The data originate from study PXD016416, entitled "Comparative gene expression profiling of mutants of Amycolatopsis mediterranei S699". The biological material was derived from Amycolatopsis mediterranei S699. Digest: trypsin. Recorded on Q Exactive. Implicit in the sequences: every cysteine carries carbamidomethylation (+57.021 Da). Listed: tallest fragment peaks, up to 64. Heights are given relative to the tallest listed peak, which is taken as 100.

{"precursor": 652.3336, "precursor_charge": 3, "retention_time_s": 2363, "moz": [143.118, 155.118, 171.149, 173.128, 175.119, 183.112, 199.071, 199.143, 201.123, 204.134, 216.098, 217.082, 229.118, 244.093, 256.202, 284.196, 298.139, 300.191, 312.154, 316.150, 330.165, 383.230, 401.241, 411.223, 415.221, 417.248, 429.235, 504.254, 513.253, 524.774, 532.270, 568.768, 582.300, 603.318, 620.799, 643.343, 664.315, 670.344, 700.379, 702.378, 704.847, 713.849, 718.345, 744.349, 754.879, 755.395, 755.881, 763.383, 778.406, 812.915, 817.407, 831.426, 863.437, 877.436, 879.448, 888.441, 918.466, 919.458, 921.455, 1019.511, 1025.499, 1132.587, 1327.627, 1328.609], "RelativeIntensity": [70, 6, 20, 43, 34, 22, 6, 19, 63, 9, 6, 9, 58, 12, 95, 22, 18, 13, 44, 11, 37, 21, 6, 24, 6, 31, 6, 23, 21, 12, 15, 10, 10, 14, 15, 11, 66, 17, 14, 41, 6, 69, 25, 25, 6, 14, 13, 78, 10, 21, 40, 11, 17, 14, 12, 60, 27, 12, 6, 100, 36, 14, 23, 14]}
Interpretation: LDTVVVSSQHADGIDLER at M+1
Estimated confidence: fairly confident
Modified residues: none; Share of listed intensity explained: 60%; Bonds covered: 13 of 17; Neutral mass: 1953.979 Da (M+1 peak)
Fragment annotation:
171.149 VV-28 internal
175.119 y1
199.071 DT-18 internal
199.143 VV internal
201.123 a2
216.098 SQ internal
217.082 DT internal
229.118 b2
244.093 ADG internal
298.139 DTV-18 internal
300.191 TVV internal
312.154 b3-18
316.150 DTV internal
330.165 b3
401.241 a4
411.223 b4-18
415.221 DTVV internal
417.248 y3
429.235 b4
504.254 y9-18(2+)
513.253 y9(2+)
524.774 b10-18(2+)
532.270 y4
568.768 y10-17(2+)
620.799 y11(2+)
664.315 y12(2+)
702.378 y6
704.847 y13-18(2+)
713.849 y13(2+)
763.383 y14(2+)
812.915 y15(2+)
817.407 y7
863.437 y16(2+)
888.441 y8
1025.499 y9
1327.627 y12